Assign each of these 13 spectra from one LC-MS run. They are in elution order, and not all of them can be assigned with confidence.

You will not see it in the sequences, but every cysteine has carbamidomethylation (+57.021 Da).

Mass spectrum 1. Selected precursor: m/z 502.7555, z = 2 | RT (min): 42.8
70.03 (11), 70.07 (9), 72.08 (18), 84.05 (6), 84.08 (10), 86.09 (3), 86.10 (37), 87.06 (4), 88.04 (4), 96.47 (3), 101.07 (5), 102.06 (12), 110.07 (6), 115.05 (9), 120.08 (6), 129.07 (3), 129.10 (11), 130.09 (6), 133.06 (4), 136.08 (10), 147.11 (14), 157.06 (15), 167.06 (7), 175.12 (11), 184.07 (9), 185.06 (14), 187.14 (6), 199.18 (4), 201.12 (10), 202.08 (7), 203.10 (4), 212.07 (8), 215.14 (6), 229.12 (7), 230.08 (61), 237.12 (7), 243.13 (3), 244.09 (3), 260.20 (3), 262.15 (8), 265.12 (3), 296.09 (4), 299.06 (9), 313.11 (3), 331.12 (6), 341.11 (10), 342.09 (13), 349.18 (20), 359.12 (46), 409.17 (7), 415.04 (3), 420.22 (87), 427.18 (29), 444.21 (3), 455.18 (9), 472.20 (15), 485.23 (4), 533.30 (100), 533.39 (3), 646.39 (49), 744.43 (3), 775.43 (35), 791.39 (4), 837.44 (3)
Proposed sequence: NN[Deamidated]ELIASSR (likely, 70%); else N[Deamidated]NELIASSR (unlikely, 25%)
Positional isomers that this scan does not fully resolve.
Measured neutral mass: 1003.496 Da
Ions assigned (top candidate):
y_5	533.30
y_4	420.22
b_2	230.08
y_6	646.39
b_3	359.12
imm(L/I)	86.10
y_7	775.43
y_3	349.18
b_4	472.20
b_3-NH3	342.09
imm(E)	102.06
y_1	175.12
b_3-H2O	341.11
b_4-NH3	455.18
b_2-H2O	212.07
y_2	262.15
a_2	202.08
a_3	331.12
int EL-CO	215.14
imm(E-H2O)	84.05
a_1	87.06
int EL	243.13
a_4	444.21

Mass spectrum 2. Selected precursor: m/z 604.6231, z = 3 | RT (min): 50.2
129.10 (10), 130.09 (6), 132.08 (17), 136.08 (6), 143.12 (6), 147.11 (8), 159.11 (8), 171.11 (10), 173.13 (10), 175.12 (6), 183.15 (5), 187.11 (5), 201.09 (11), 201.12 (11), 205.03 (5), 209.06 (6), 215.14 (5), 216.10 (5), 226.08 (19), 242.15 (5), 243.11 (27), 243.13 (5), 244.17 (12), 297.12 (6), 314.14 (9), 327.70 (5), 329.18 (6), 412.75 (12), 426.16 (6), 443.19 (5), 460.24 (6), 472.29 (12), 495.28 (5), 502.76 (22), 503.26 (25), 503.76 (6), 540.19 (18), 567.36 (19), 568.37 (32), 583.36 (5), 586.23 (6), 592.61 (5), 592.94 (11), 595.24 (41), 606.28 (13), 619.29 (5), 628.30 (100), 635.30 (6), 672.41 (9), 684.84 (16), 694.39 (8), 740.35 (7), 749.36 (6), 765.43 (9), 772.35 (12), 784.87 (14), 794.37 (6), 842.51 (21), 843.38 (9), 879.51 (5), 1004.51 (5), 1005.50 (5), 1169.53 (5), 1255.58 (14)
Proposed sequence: NQAEIPDTVAHNTMNR with an M+1 precursor (confident, 99%)
Backbone bonds with an ion: 8 of 15
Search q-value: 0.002
Measured neutral mass: 1810.847 Da (M+1 peak)
Ions assigned:
y_11++	628.30
b_2	243.11
b_2-NH3	226.08
y_12++	684.84
y_14++	784.87
y_11	1255.58
y_6	772.35
y_7	843.38
b_3	314.14
y_13-H2O++	740.35
y_5	635.30
y_13++	749.36
y_1	175.12
b_4-NH3	426.16
b_3-NH3	297.12
b_4	443.19
y_11-H2O++	619.29

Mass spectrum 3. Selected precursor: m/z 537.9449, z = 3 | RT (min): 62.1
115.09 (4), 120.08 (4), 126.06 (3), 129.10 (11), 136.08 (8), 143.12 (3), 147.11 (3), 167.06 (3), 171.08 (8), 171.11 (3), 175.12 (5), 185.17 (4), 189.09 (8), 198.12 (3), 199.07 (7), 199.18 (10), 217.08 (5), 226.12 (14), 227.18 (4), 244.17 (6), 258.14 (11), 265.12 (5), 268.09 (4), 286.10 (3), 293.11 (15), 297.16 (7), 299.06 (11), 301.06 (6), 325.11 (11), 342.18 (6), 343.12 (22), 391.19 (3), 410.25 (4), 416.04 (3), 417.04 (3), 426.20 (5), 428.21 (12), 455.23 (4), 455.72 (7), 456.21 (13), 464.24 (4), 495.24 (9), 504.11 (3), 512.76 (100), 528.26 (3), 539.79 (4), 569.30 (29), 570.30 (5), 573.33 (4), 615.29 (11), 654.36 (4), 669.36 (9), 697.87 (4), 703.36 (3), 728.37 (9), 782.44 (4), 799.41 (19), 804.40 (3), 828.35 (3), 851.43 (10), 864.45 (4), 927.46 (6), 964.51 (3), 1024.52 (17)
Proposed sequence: ESSGLLPQALSHSER with an M+1 precursor (confident, 99%)
Backbone bonds with an ion: 11 of 14
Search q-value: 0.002
Measured neutral mass: 1610.813 Da (M+1 peak)
Ions assigned:
y_9++	512.76
y_10++	569.30
b_4-H2O	343.12
y_7	799.41
y_9	1024.52
int PQ	226.12
b_5-H2O	456.21
y_5	615.29
int SGL	258.14
int LL-CO	199.18
y_6	728.37
a_2	189.09
y_8-NH3++	455.72
int PQA	297.16
b_2-H2O	199.07
y_8	927.46
y_1	175.12
b_2	217.08
y_8++	464.24
y_8-H2O++	455.23
y_13++	697.87
int LL	227.18
y_12++	654.36
int GL-CO	143.12
y_3	391.19
int GL	171.11
int PQ-CO	198.12
b_3-H2O	286.10
y_4	528.26

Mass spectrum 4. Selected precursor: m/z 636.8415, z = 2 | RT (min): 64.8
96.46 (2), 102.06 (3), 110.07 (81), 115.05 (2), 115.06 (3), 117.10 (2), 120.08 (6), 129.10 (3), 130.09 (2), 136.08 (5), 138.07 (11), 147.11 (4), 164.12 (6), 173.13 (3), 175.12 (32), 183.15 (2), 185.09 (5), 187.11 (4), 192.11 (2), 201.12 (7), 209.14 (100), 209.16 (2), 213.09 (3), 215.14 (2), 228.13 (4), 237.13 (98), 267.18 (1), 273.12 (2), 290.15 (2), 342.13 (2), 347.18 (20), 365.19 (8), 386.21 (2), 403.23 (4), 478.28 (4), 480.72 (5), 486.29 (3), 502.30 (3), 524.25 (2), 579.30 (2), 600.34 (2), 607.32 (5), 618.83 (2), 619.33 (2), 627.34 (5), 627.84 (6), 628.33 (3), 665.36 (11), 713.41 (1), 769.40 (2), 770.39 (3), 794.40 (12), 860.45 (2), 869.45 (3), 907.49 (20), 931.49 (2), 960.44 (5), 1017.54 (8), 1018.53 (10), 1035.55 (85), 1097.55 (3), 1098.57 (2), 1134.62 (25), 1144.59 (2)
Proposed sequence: HVQLEYVLDR with an M+1 precursor (confident, 99%)
Backbone bonds with an ion: 9 of 9
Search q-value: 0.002
Measured neutral mass: 1271.668 Da (M+1 peak)
Ions assigned:
a_2	209.14
b_2	237.13
y_8	1035.55
imm(H)	110.07
y_1	175.12
y_9	1134.62
y_7	907.49
b_3-H2O	347.18
y_6	794.40
y_5	665.36
y_8-NH3	1018.53
y_8-H2O	1017.54
b_3	365.19
precursor-H2O++ isotope	627.84
precursor-H2O++	627.34
b_5	607.32
imm(Y)	136.08
int VQ	228.13
b_4	478.28
y_3	403.23
b_7	869.45
y_4	502.30
imm(E)	102.06
b_6	770.39
y_2-NH3	273.12
y_2	290.15
y_3-NH3	386.21

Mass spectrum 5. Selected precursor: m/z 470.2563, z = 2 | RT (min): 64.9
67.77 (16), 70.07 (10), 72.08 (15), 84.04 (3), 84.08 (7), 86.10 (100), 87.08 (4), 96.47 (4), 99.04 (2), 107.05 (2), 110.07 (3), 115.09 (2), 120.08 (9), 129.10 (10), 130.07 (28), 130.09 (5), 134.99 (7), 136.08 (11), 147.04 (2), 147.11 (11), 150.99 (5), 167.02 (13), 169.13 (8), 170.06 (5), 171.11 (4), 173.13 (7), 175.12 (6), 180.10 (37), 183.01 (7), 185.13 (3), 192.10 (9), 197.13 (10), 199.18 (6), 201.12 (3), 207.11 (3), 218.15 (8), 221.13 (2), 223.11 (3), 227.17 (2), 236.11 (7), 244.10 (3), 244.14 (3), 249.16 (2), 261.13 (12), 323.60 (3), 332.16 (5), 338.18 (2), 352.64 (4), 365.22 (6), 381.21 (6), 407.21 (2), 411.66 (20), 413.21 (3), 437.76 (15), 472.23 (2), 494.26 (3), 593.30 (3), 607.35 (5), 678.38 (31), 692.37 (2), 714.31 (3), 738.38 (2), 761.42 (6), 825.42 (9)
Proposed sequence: LM[Oxidation]ALEFAK with an M+1 precursor (possible, 50%); else LM[Oxidation]AIEFAK with an M+1 precursor (possible, 50%)
Mass alone cannot separate the I and L versions.
Measured neutral mass: 938.498 Da (M+1 peak)
Ions assigned (top candidate):
imm(L/I)	86.10
y_6	678.38
precursor-CH4SO++	437.76
b_2	261.13
y_1	147.11
b_2-CH4SO	197.13
y_1-H2O	129.10
imm(F)	120.08
y_7	825.42
y_2	218.15
imm(K-NH3)	84.08
y_7-CH4SO	761.42
y_7-CH4SO++	381.21
y_3	365.22
y_1-NH3	130.09
y_5	607.35
b_3	332.16
imm(E-H2O)	84.04
y_4	494.26
y_2-NH3	201.12
y_7++	413.21

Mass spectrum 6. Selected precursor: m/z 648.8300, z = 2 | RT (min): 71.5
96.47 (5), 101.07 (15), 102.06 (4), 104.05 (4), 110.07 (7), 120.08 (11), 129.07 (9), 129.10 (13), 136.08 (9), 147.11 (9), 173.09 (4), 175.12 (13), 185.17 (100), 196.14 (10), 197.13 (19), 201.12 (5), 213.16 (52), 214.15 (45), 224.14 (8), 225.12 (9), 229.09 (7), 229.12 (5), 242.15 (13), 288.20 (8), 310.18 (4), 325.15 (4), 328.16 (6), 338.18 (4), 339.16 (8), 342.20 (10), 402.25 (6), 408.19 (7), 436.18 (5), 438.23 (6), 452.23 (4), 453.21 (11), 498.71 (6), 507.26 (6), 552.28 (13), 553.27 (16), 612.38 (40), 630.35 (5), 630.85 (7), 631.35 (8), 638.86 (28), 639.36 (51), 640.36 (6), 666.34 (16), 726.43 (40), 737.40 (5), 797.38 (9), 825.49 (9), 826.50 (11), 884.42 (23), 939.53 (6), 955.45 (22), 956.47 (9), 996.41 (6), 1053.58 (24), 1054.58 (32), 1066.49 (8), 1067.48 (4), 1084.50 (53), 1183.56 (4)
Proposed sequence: LVEASMLN[Deamidated]QYK (probable, 95%)
Backbone bonds with an ion: 10 of 10
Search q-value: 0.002
Measured neutral mass: 1295.645 Da
Ions assigned:
a_2	185.17
y_9	1084.50
b_2	213.16
y_7	884.42
y_8	955.45
y_5	666.34
y_4	553.27
imm(Q)	101.07
y_1-H2O	129.10
b_3	342.20
y_6	797.38
imm(Y)	136.08
y_1	147.11
y_9-H2O	1066.49
y_3	438.23
imm(M)	104.05
y_9-NH3	1067.48
y_2	310.18
imm(E)	102.06
y_10	1183.56

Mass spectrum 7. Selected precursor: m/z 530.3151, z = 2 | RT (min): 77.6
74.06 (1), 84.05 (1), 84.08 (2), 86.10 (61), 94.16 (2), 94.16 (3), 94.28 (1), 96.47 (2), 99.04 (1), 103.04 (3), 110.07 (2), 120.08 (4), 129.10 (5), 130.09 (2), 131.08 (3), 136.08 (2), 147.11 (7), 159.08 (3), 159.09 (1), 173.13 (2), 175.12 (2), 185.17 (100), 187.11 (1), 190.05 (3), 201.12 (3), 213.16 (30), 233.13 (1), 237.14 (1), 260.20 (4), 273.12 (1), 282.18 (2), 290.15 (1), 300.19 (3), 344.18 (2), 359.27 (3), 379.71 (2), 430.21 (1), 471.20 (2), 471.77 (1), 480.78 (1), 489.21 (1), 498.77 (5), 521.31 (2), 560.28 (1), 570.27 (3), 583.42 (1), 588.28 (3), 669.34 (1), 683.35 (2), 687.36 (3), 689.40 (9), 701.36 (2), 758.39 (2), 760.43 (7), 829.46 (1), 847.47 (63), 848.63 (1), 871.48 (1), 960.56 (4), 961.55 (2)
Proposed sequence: VISAGSWVLK (confident, 99%)
Backbone bonds with an ion: 7 of 9
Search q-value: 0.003
Measured neutral mass: 1058.616 Da
Ions assigned:
a_2	185.17
y_8	847.47
imm(L/I)	86.10
b_2	213.16
y_6	689.40
y_7	760.43
y_1	147.11
y_1-H2O	129.10
y_9	960.56
y_2	260.20
b_3	300.19
y_3	359.27
int IS	201.12
int SA	159.08
int SA-CO	131.08
precursor-H2O++	521.31
imm(K-NH3)	84.08
int IS-CO	173.13
b_7-H2O	683.35
b_3-H2O	282.18
y_1-NH3	130.09
b_7	701.36
y_8-H2O	829.46
int GSWV	430.21
y_9-H2O++	471.77
y_9++	480.78
imm(W)	159.09

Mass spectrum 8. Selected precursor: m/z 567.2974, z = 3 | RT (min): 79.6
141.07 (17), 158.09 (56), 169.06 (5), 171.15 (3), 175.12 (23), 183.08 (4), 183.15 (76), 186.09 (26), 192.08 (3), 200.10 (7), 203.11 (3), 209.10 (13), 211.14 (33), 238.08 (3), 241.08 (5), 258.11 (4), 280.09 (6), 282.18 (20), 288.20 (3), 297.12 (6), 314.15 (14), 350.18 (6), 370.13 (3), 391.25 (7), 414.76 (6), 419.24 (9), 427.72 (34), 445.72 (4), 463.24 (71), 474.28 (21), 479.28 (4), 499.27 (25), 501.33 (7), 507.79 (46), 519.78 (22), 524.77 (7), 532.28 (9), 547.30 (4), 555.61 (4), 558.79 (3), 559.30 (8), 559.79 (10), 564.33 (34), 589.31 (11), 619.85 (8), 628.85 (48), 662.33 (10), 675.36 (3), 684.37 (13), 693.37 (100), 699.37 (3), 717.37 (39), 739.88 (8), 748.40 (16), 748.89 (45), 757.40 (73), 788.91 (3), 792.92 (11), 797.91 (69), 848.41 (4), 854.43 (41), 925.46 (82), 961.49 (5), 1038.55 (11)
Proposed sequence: NAQEELGEVVEGLRR with an M+1 precursor (confident, 99%)
Backbone bonds with an ion: 10 of 14
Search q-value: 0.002
Measured neutral mass: 1698.870 Da (M+1 peak)
Ions assigned:
y_12++	693.37
y_13++	757.40
a_2	158.09
y_11++	628.85
y_9++	507.79
y_13-NH3++	748.89
y_10++	564.33
b_2	186.09
y_1	175.12
y_13-H2O++	748.40
b_3	314.15
y_12-H2O++	684.37
y_14++	792.92
y_11-H2O++	619.85
int AQ	200.10
y_4	501.33
b_3-NH3	297.12
y_7++	414.76
b_2-NH3	169.06
int QE	258.11
y_8++	479.28

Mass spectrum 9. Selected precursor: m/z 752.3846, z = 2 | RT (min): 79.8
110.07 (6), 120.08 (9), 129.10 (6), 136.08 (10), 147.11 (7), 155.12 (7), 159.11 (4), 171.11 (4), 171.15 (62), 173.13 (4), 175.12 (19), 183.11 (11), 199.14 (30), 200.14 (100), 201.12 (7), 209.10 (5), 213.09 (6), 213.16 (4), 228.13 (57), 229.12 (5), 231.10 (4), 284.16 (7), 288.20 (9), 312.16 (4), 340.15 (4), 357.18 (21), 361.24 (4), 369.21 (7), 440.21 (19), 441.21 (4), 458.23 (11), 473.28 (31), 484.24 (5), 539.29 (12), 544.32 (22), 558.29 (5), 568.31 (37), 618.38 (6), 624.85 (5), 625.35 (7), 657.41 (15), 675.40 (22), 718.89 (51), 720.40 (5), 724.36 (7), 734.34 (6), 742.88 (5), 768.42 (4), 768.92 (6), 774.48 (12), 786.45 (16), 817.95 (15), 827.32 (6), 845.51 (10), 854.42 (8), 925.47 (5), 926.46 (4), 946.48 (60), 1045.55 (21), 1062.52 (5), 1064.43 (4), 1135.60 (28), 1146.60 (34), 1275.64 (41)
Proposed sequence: NIETVCELAGQIR with an M+1 precursor (confident, 99%)
Backbone bonds with an ion: 10 of 12
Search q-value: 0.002
Measured neutral mass: 1502.755 Da (M+1 peak)
Ions assigned:
a_2	200.14
y_8	946.48
b_2	228.13
y_11	1275.64
y_10	1146.60
y_4	473.28
y_5	544.32
b_3	357.18
y_9	1045.55
b_4-H2O	440.21
y_1	175.12
y_7	786.45
y_6	657.41
b_5-H2O	539.29
b_4	458.23
int TV-H2O	183.11
y_2	288.20
int TV	201.12
int ET-H2O	213.09
precursor-H2O++	742.88
int ET	231.10
b_3-NH3	340.15
int TV-CO	173.13

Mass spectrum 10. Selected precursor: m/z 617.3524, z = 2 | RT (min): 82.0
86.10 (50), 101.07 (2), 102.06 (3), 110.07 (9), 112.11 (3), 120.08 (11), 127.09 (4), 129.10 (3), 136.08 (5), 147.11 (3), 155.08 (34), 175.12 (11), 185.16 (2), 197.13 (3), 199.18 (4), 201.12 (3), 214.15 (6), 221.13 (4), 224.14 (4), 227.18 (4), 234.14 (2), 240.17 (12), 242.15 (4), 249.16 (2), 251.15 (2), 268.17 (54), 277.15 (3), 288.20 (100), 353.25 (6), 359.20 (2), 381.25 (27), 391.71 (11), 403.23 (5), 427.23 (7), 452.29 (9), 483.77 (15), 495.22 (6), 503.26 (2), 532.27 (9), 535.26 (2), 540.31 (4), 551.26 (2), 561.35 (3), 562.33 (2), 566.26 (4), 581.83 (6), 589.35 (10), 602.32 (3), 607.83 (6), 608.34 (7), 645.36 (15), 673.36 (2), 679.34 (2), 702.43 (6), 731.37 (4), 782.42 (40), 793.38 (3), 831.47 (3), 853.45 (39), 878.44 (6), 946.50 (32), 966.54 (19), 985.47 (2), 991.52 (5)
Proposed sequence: [Delta:H(2)C(2)]-AGILAHLEDLR (possible, 55%)
Measured neutral mass: 1232.690 Da
Ions assigned:
y_2	288.20
b_3	268.17
imm(L/I)	86.10
y_6	782.42
y_7	853.45
b_2	155.08
b_9	946.50
b_4	381.25
y_8	966.54
y_5	645.36
y_8++	483.77
a_3	240.17
y_1	175.12
y_6++	391.71
b_6	589.35
imm(H)	110.07
y_4	532.27
b_5	452.29
y_7++	427.23
a_4	353.25
int HLED	495.22
b_7	702.43
y_3	403.23
int IL-CO	199.18
int IL	227.18
y_9++	540.31
a_2	127.09
b_8	831.47
imm(E)	102.06
a_6	561.35
int HL	251.15

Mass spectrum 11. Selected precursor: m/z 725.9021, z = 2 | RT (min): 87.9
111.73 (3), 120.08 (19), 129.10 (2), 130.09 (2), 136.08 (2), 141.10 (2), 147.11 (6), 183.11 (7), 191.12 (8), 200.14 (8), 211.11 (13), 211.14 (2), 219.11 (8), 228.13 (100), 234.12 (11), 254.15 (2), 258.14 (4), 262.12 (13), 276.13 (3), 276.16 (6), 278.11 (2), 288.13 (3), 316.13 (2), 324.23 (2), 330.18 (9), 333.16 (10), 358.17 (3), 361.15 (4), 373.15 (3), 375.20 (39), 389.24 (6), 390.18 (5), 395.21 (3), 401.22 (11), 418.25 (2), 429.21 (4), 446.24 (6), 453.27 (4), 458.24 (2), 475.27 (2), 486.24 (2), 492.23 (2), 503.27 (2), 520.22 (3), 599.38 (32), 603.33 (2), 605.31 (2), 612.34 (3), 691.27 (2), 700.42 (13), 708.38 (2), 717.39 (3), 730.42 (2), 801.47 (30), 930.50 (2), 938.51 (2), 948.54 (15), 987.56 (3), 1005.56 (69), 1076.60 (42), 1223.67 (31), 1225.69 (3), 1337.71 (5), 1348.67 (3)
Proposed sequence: INFAGFTTPLLEK (likely, 75%)
Measured neutral mass: 1449.790 Da
Ions assigned:
b_2	228.13
y_9	1005.56
y_10	1076.60
b_3	375.20
y_5	599.38
y_11	1223.67
y_7	801.47
imm(F)	120.08
y_8	948.54
y_6	700.42
b_2-NH3	211.11
int NF	262.12
int NF-CO	234.12
int NFA	333.16
a_2	200.14
int FA	219.11
int FA-CO	191.12
y_3	389.24
b_4	446.24
y_1	147.11
y_12	1337.71
int NFAG	390.18
int PLLE	453.27
y_2-H2O	258.14
b_4-NH3	429.21
int FAG	276.13
y_11++	612.34
precursor-NH3++	717.39
b_3-NH3	358.17
y_1-NH3	130.09
y_1-H2O	129.10
a_4	418.25
b_5	503.27
int PL	211.14
int PLL	324.23
b_5-NH3	486.24
y_11-H2O++	603.33
a_5	475.27

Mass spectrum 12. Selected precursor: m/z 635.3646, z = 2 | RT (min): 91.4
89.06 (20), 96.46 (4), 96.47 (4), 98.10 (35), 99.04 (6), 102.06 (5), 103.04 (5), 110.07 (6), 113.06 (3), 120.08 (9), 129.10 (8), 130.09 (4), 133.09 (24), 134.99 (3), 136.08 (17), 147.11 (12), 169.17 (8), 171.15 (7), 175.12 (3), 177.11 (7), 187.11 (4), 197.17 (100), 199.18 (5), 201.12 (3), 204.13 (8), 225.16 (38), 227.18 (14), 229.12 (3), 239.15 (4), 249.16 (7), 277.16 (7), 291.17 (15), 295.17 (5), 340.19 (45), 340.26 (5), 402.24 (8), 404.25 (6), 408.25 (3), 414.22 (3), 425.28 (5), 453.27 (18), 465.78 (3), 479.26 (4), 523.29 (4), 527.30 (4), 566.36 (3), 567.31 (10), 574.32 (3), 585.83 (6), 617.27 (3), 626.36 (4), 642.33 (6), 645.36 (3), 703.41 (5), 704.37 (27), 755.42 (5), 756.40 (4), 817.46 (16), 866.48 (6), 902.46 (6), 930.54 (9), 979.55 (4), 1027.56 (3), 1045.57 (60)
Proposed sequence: [Delta:H(2)C(2)]-VVDLIHYISGK (unlikely, 35%)
Measured neutral mass: 1268.715 Da
Ions assigned:
a_2	197.17
y_9	1045.57
b_3	340.19
b_2	225.16
a_1	98.10
y_6	704.37
b_4	453.27
imm(Y)	136.08
y_7	817.46
y_3	291.17
int LI	227.18
y_1	147.11
y_5	567.31
y_8	930.54
y_1-H2O	129.10
y_2	204.13
int YI-CO	249.16
int YI	277.16
imm(H)	110.07
y_4	404.25
b_7	866.48
b_6	703.41
int LI-CO	199.18
a_4	425.28
int DLIH	479.26
y_1-NH3	130.09
y_9++	523.29
precursor-H2O++	626.36
b_8	979.55
y_2-NH3	187.11
int LIHY	527.30
b_5	566.36
int IS	201.12
int IHY	414.22
y_9-H2O	1027.56
y_8++	465.78
int DL	229.12

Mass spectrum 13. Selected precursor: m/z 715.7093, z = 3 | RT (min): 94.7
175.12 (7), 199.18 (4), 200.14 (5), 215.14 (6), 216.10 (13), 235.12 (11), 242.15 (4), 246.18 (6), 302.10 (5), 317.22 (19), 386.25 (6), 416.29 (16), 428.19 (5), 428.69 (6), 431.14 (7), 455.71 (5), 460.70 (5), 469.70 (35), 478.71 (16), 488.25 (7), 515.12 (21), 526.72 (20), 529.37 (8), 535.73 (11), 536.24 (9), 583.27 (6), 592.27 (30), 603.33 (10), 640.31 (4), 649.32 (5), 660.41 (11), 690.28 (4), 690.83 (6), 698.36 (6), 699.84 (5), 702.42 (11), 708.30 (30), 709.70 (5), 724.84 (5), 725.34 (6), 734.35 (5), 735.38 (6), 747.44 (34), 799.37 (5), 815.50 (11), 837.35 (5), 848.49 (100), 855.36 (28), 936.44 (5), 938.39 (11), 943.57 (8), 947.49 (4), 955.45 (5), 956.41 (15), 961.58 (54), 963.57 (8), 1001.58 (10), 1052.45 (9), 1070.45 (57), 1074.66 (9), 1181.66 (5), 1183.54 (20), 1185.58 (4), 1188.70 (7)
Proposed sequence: HPEATGDFTNLLTSMLVAVK with an M+1 precursor (confident, 99%)
Backbone bonds with an ion: 13 of 19
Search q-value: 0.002
Measured neutral mass: 2144.106 Da (M+1 peak)
Ions assigned:
y_8	848.49
b_10	1070.45
y_9	961.58
b_9-H2O++	469.70
y_7	747.44
b_11++	592.27
b_7	708.30
b_8	855.36
b_11	1183.54
b_10-H2O++	526.72
y_3	317.22
b_9++	478.71
y_4	416.29
b_9	956.41
int TN	216.10
b_2	235.12
b_10++	535.73
y_6	660.41
b_9-H2O	938.39
b_10-H2O	1052.45
y_10	1074.66
y_5	529.37
y_9-H2O	943.57
y_11	1188.70
int LT	215.14
y_2	246.18
b_8++ isotope	428.69
b_13-NH3++	690.83
b_11-H2O++	583.27
b_8++	428.19
b_15-H2O++	799.37
b_8-H2O	837.35
precursor-NH3+++	709.70
b_12-NH3++	640.31
b_7-H2O	690.28

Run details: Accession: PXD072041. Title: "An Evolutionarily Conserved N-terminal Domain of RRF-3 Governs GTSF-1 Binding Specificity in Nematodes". The study's record names Caenorhabditis briggsae and Pristionchus pacificus. Sample details: material: whole animals (gravid adults); genotype: wild type; treatment: IgG control (rabbit IgG); time: adult; extract: immunoprecipitation. Enzymatic digestion was performed using trypsin. Peptides were fragmented with HCD and the spectra were recorded on Q Exactive Plus.